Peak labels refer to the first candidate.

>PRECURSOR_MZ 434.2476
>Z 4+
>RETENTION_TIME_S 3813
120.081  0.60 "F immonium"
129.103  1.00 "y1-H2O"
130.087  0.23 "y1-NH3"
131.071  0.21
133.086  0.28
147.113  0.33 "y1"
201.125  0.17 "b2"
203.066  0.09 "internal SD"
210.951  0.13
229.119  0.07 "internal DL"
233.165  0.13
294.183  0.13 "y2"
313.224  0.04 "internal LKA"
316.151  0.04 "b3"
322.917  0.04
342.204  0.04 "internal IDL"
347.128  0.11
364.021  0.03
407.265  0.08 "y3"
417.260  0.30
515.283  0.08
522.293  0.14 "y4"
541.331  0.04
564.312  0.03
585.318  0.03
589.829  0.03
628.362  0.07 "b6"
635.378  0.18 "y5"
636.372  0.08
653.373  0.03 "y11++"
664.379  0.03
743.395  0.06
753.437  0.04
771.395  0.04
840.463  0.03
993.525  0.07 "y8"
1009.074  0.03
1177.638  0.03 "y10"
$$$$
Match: LSDLKAIDDKIDLFK [99%]
Mods: none
Calculated mass: 1732.9611 Da
Backbone bonds with an ion: 11 of 14
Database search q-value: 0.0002
Protein match: Merozoite surface protein 1 (MSP1, Q8I0U8)
Residues: 1542-1556

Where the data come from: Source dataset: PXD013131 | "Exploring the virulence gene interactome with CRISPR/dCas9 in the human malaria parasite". Sampled organism(s): Plasmodium falciparum 3D7. Sample details: strain: 3D7. The sample was digested using trypsin. Instrument: Q Exactive HF-X (fragmentation by HCD).